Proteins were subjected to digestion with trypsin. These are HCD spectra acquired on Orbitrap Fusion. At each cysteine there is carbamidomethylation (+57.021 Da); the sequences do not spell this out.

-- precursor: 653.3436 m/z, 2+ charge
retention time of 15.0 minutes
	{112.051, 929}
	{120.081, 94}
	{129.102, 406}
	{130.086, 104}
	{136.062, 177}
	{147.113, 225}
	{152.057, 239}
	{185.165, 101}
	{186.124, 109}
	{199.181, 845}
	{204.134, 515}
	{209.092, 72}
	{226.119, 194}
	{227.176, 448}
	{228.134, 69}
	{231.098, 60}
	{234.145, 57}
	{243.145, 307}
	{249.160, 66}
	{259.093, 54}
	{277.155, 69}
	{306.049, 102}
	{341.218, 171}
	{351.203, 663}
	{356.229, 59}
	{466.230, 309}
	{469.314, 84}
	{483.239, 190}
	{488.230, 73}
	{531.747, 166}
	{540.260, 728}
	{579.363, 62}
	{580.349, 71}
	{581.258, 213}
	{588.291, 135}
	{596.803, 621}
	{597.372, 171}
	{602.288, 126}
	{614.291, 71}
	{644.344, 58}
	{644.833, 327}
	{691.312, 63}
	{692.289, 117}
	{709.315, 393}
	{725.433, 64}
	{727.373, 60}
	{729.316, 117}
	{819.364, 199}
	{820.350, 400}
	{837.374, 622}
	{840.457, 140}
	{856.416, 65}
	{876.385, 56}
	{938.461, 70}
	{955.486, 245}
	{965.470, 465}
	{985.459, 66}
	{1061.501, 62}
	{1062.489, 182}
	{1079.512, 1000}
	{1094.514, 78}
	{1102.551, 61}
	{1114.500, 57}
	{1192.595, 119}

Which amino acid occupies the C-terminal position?
It is lysine (K).

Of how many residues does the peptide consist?
11 residues.

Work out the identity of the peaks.
y9 (1079.512), a2 (199.181), y9++ (540.260), y3 (351.203), y7 (837.374), y10++ (596.803), y2 (204.134), y8 (965.470), b2 (227.176), y1-H2O (129.102), y7-NH3 (820.350), y6 (709.315), parent-NH3++ (644.833), y4 (466.230), internal NK (243.145), b8 (955.486), y1 (147.113), y5 (581.258), y7-H2O (819.364), y8++ (483.239), y9-NH3 (1062.489), b3 (341.218), b5 (597.372), y9-NH3++ (531.747), b7 (840.457), y10-NH3++ (588.291), y10 (1192.595), y6-NH3 (692.289), y2-H2O (186.124), y1-NH3 (130.086), Imm-F (120.081), b4 (469.314), b5-NH3 (580.349), b8-NH3 (938.461), internal LN (228.134), b6 (725.433), y6-H2O (691.312), y9-H2O (1061.501), b5-H2O (579.363), b9 (1102.551), internal LNK (356.229), parent-H2O++ (644.344)

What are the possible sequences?
ILNKQQDDFGK, probability 99%

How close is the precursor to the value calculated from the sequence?
We calculate m/z 653.3435, so the error is +0.1 ppm.

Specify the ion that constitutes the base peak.
The signal at m/z 1079.512 is annotated y9: the last 9 residues (NKQQDDFGK), charge 1+.

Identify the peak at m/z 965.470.
The ion observed at m/z 965.470 is y8. It represents the last 8 residues (KQQDDFGK), charge 1+.